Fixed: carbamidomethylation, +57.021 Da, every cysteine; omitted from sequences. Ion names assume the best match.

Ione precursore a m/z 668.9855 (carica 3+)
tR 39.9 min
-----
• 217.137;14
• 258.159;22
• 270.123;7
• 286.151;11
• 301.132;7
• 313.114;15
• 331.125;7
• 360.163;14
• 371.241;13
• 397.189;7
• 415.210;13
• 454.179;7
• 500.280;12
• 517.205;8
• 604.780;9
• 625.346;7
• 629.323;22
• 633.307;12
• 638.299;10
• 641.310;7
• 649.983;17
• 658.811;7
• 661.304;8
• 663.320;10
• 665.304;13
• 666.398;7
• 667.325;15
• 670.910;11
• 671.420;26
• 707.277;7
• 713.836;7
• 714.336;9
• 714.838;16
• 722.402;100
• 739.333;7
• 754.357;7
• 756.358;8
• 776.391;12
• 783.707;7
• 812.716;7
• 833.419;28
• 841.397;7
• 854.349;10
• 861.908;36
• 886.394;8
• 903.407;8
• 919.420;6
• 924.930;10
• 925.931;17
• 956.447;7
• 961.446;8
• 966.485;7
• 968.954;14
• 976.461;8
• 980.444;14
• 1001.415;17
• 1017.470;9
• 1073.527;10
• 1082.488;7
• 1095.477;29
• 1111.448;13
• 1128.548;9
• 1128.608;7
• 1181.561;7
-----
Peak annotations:
415.210	y3
625.346	y5
722.402	y6
1128.548	y9
633.307	y10 2+
714.838	y11 2+
861.908	y13 2+
925.931	y14 2+
739.333	b12 2+
Sequence: GPQFFYHYQDPPLHMK (0.99)
Chemical formula: C96H129N23O23S
Monoisotopic mass: 2003.9352 Da
Intensity explained: 26%
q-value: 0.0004
Termini: one end was not made by the enzyme
Residues the ladder does not order: G1-P2, Y8-D10, H14-K16

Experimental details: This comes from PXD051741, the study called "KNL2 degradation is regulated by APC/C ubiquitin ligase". The biological material was derived from Arabidopsis thaliana. Enzyme: trypsin. MS used: maXis.